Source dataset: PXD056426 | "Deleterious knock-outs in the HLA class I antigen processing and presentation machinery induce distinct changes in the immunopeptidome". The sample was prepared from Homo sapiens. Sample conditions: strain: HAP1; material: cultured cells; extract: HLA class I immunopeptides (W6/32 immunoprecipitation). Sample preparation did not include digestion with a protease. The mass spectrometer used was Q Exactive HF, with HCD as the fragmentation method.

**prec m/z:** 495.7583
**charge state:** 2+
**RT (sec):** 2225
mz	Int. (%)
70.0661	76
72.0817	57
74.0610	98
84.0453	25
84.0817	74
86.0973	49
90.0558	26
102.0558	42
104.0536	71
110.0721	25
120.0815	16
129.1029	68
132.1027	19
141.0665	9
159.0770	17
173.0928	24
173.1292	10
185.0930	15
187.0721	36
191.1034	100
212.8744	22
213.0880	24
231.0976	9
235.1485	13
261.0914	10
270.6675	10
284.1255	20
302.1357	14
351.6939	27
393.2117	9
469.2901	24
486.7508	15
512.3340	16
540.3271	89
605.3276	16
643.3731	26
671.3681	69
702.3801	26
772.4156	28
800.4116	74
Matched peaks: 74.0610 is immonium T, 84.0453 is immonium E-H2O, 86.0973 is immonium L/I, 90.0558 is y1, 102.0558 is immonium E, 104.0536 is immonium M, 173.0928 is y2-H2O, 191.1034 is y2, 213.0880 is ET-H2O internal, 231.0976 is ET internal, 235.1485 is b4++, 261.0914 is ME internal, 270.6675 is b5++, 302.1357 is y3-H2O, 469.2901 is b4, 486.7508 is precursor-H2O++, 512.3340 is a5, 540.3271 is b5, 643.3731 is a6, 671.3681 is b6, 772.4156 is a7, 800.4116 is b7
Rank 1: RLAQAMETA 99%
Mods: none
Error: +5.7 ppm
Matched intensity: 61%
Bonds covered: 5 of 8
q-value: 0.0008
Precursor neutral mass: 989.502 Da
Order not fixed by the main ion series: R1-Q4